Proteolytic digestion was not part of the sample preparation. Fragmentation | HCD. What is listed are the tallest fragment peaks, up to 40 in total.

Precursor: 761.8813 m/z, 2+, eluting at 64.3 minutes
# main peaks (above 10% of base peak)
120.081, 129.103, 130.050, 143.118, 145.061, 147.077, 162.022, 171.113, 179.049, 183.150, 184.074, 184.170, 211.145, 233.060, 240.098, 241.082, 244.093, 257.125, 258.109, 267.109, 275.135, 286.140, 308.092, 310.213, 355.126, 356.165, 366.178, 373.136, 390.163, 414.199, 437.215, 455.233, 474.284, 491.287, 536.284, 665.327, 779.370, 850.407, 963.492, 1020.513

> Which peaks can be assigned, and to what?
  147.08 y1
  275.14 y2
  390.16 y3
  130.05 b1
  267.11 b2
  366.18 b3
  437.22 b4
  536.28 b5
  665.33 b6
  779.37 b7
  850.41 b8
  963.49 b9
  1020.51 b10
  257.13 y2-H2O
  258.11 y2-NH3
  373.14 y3-NH3
  143.12 VA-CO internal
  171.11 VA internal
  244.09 EN internal
  286.14 GLD internal
  414.20 AVEN internal

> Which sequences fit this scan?
[Acetyl]-SHVAVENALGLDQQ 99%

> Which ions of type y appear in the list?
y1, y2 and y3.

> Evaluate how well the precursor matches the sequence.
By calculation the m/z is 761.8784, which means an error of +3.7 ppm.

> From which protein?
ATP-dependent RNA helicase DDX3X (Ddx3x, Q62167), residues 2 to 15.